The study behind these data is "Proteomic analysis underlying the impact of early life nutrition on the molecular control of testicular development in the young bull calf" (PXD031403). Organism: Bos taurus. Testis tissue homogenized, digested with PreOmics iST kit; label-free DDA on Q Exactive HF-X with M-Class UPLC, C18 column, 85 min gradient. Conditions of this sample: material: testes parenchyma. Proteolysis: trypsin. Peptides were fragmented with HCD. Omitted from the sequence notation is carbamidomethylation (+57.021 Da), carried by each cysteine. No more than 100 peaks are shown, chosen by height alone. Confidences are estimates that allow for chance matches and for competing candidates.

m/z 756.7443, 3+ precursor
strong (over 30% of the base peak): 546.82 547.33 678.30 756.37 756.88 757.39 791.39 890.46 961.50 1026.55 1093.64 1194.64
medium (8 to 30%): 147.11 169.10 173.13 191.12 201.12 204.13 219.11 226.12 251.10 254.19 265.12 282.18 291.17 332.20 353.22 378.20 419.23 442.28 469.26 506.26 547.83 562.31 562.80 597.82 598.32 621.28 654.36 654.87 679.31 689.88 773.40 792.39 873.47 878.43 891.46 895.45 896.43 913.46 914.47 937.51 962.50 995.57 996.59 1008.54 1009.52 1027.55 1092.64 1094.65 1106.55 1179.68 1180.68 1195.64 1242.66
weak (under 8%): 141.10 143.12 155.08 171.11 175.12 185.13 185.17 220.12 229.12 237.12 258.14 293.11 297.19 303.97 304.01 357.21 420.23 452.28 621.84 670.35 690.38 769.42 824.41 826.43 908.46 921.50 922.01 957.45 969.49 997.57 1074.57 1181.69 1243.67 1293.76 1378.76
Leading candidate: SLGVEQDLALPAIAVIGDQSSGK (firm, 99%)
Modified residues: none | Chemical formula: C98H166N26O35 | Calculated mass: 2267.2009 Da | Precursor mass error: +4.5 ppm | Intensity explained: 48% | Taxon: Bos taurus | Observed mass: 2267.211 Da
Fragment ions:
mz,ion
141.10,internal PA-CO
143.12,internal LG-CO
147.11,y1
169.10,internal PA
171.11,internal LG
173.13,a2
185.13,internal LA
201.12,b2
204.13,y2
229.12,internal VE
258.14,b3
282.18,internal ALP
291.17,y3
353.22,internal ALPA
357.21,b4
378.20,y4
452.28,internal PAIAV
506.26,y5
621.28,y6
621.84,y13 2+
678.30,y7
679.31,y7 13C
791.39,y8
792.39,y8 13C
824.41,b8-H2O
890.46,y9
891.46,y9 13C
895.45,b9-H2O
896.43,b9-NH3
913.46,b9
914.47,b9 13C
961.50,y10
962.50,y10 13C
1008.54,b10-H2O
1009.52,b10-NH3
1026.55,b10
1027.55,b10 13C
1074.57,y11
1194.64,b12
1195.64,b12 13C
1242.66,y13
1243.67,y13 13C
1378.76,b14
Further peaks fit a co-eluting peptide: AFLSPPTLLEGPLR (2+), giving y1 175.12, b2 219.11, b3 332.20, b4 419.23, y4 442.28, y10 1092.64, y11 1179.68